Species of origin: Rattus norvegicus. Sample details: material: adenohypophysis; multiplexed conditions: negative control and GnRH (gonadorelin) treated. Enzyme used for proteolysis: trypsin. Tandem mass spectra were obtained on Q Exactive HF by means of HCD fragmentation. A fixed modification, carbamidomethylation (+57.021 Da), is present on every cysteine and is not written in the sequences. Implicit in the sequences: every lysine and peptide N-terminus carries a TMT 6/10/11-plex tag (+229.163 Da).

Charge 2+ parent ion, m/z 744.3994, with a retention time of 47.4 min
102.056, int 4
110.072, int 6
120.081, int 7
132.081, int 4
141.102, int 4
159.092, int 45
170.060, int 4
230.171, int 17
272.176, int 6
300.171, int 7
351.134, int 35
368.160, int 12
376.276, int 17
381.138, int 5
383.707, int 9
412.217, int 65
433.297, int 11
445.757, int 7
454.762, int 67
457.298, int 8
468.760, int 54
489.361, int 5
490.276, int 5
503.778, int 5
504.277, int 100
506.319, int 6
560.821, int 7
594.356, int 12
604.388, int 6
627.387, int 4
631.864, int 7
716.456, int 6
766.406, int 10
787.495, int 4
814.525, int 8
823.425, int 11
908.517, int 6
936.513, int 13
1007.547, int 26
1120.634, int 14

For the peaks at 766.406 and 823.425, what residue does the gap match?
The match is glycine (G): gap 57.019, residue mass 57.021.

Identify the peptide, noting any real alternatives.
  NLHGDGIALWY [very likely, 95%]

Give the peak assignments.
  110.072 immonium H
  159.092 immonium W
  230.171 intact tag
  272.176 internal LW-CO
  300.171 internal LW
  368.160 y2
  383.707 b5++
  412.217 b6++
  457.298 b2
  468.760 b7++
  504.277 b8++
  560.821 b9++
  594.356 b3
  766.406 b5
  823.425 b6
  908.517 a7
  936.513 b7
  1007.547 b8
  1120.634 b9

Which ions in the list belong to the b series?
b2, b3, b5, b6, b7, b8 and b9.

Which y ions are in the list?
y2.